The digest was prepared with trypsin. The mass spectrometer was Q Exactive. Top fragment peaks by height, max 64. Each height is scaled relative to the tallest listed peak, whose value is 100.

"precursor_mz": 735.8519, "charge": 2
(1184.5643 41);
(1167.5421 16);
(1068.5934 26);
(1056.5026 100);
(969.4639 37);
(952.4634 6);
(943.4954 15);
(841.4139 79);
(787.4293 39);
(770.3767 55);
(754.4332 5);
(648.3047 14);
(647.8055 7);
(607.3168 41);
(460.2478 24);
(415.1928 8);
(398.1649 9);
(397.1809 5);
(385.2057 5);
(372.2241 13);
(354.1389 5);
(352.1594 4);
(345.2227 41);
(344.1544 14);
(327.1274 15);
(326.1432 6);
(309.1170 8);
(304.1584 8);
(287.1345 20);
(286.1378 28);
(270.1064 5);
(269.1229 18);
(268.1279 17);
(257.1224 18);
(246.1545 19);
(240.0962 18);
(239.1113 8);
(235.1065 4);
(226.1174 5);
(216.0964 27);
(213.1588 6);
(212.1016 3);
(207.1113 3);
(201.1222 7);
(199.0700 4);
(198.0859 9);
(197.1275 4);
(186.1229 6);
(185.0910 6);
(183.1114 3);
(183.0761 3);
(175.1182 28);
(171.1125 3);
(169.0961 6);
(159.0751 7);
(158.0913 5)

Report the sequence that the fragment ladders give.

Neutral mass 1469.689 Da (precursor m/z 735.8519, 2+).

Starting from water plus a proton (19.018), the y series reads from the C-terminus:
y1 175.1182: +156.1004 = R
y2 246.1545: +71.0363 = A
y3 345.2227: +99.0682 = V
y4 460.2478: +115.0251 = D
y5 607.3168: +147.0690 = F
y6 770.3767: +163.0599 = Y
y7 841.4139: +71.0372 = A
y8 969.4639: +128.0500 = Q
y9 1056.5026: +87.0387 = S
y10 1184.5643: +128.0617 = Q
Mass difference, last y ion to MH+: 286.13 = an unread stretch

The b-ion series, read from the N-terminus, with a start of 1.007 (one proton):
b2 159.0751: +158.0678 = a gap that fits A + S, or G + T (order open)
b3 287.1345: +128.0594 = Q
b4 415.1928: +128.0583 = Q

Result: <158.0678>QQSQAYFDVAR, incomplete where a mass is shown.

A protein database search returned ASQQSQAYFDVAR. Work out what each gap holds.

Gap 158.0678 -> AS (158.069)
Peptide mass: 1469.690 Da (calculated).

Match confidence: 0.99
Fragment annotation: 158.0913 y1-NH3 | 159.0751 b2 | 171.1125 internal-VA | 175.1182 y1 | 198.0859 internal-SQ-H2O | 207.1113 internal-AY-CO | 216.0964 internal-SQ | 235.1065 internal-AY | 246.1545 y2 | 257.1224 internal-QQ | 269.1229 b3-H2O | 270.1064 b3-NH3 | 286.1378 internal-DVA | 287.1345 b3 | 326.1432 internal-SQQ-H2O | 344.1544 internal-SQQ | 345.2227 y3 | 397.1809 b4-H2O | 398.1649 b4-NH3 | 415.1928 b4 | 460.2478 y4 | 607.3168 y5 | 647.8055 y11-H2O^2+ | 648.3047 y11-NH3^2+ | 770.3767 y6 | 841.4139 y7 | 969.4639 y8 | 1056.5026 y9 | 1167.5421 y10-NH3 | 1184.5643 y10